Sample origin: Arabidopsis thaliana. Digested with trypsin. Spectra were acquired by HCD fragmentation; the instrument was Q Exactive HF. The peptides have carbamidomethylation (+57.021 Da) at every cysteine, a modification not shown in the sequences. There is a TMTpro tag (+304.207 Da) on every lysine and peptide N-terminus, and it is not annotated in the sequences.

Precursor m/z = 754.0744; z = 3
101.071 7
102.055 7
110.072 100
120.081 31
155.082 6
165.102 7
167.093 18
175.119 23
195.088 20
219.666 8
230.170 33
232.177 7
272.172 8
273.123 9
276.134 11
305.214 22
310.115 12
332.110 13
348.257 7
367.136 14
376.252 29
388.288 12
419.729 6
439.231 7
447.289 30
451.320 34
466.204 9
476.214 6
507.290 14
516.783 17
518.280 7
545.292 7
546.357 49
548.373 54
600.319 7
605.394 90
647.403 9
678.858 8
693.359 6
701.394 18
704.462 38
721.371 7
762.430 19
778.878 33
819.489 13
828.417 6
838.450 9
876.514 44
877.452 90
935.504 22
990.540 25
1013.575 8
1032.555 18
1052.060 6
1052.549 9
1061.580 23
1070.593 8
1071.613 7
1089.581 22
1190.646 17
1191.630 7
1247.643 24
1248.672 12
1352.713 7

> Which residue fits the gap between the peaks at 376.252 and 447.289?
The peaks are 71.037 apart, matching alanine (A) with residue mass 71.037.

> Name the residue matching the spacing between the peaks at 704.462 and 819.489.
The separation is 115.027, consistent with aspartate (D) at residue mass 115.027.

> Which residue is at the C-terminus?
K = lysine.

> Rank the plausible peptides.
1. AAVTDDIAEGHGDVGPK, 0.99

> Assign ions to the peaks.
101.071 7 unknown
102.055 7 immonium E
110.072 100 immonium H
120.081 31 unknown
155.082 6 internal GP
165.102 7 unknown
167.093 18 internal GH-CO
175.119 23 unknown
195.088 20 internal GH
219.666 8 unknown
230.170 33 unknown
232.177 7 unknown
272.172 8 unknown
273.123 9 unknown
276.134 11 unknown
305.214 22 intact tag
310.115 12 internal HGD
332.110 13 internal TDD
348.257 7 a1
367.136 14 internal GHGD
376.252 29 b1
388.288 12 unknown
419.729 6 unknown
439.231 7 unknown
447.289 30 b2
451.320 34 y1
466.204 9 unknown
476.214 6 unknown
507.290 14 y7^2
516.783 17 unknown
518.280 7 unknown
545.292 7 unknown
546.357 49 b3
548.373 54 y2
600.319 7 y9^2
605.394 90 y3
647.403 9 b4
678.858 8 unknown
693.359 6 unknown
701.394 18 unknown
704.462 38 y4
721.371 7 b12^2
762.430 19 b5
778.878 33 b13^2
819.489 13 y5
828.417 6 b14^2
838.450 9 unknown
876.514 44 y6
877.452 90 b6
935.504 22 unknown
990.540 25 b7
1013.575 8 y7
1032.555 18 unknown
1052.060 6 unknown
1052.549 9 unknown
1061.580 23 b8
1070.593 8 y8
1071.613 7 unknown
1089.581 22 unknown
1190.646 17 unknown
1191.630 7 unknown
1247.643 24 b10
1248.672 12 unknown
1352.713 7 unknown

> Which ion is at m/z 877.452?
The identity of the m/z 877.452 peak is b6: the first 6 residues (AAVTDD), charge 1+.

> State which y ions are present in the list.
y1, y2, y3, y4, y5, y6, y7, y8 and y9.